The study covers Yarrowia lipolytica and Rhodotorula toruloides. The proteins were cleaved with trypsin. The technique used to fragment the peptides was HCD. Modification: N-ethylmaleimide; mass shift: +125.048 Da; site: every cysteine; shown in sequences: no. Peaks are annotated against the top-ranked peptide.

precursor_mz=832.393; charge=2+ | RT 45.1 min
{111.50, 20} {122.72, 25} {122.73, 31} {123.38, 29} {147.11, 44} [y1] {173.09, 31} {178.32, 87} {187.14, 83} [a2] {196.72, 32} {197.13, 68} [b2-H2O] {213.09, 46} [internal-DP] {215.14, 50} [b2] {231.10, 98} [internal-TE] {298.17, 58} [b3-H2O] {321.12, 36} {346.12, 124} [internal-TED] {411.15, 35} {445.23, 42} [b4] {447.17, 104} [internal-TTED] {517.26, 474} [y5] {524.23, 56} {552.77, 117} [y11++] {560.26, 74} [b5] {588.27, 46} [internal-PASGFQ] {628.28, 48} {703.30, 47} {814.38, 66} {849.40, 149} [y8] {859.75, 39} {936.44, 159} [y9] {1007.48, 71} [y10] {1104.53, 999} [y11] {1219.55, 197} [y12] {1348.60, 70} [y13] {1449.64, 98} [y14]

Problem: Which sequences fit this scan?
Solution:
1. ITTEDPASGFQPDTGK - almost certain

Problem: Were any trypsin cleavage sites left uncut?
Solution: Zero missed sites.

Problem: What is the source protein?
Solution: Pyruvate carboxylase (FGENESH: predicted gene_9.320, A0A0K3CJJ9, Rhodotorula toruloides), residues 378 to 393.

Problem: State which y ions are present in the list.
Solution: y1, y5, y8, y9, y10, y11, y12, y13 and y14.